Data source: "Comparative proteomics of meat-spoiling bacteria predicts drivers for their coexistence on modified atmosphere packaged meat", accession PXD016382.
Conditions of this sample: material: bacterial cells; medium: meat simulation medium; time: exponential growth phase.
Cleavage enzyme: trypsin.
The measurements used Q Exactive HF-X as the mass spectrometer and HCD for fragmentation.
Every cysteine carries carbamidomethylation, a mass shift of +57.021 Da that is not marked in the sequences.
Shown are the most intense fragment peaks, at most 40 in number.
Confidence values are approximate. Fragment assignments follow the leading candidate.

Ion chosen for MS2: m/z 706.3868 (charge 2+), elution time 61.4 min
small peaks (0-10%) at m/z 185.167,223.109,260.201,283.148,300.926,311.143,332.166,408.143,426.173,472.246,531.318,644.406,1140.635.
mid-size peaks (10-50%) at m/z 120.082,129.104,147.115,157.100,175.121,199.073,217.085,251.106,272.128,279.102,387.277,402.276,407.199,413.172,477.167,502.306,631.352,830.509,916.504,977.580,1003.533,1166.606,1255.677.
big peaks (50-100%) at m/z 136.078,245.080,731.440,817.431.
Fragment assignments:
y(1)+: 147.115
y(2)+: 260.201
y(4)+: 402.276
y(5)+: 531.318
y(6)+: 644.406
y(7)+: 731.440
y(8)+: 830.509
y(9)+: 977.580
y(10)+: 1140.635
y(11)+: 1255.677
b(2)+: 157.100
b(3)+: 272.128
a(2)+: 129.104
int. DY-CO: 251.106
int. DY: 279.102
int. YF-CO: 283.148
int. YF: 311.143
int. DYF: 426.173
immonium F: 120.082
immonium Y: 136.078
Suggested sequence: GVDYFVSLEAALK, secure, 99%
Modifications: none | Molecular formula: C66H102N14O20 | Error: +13.8 ppm | Backbone bonds with an ion: 10 of 12 | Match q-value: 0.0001 | Protein match: Glutamine--fructose-6-phosphate aminotransferase [isomerizing] (glmS, A0A2X0QFP9) | Location: 471-483 | Protein's organism: Brochothrix thermosphacta | Order not shown by the fragments: G1-V2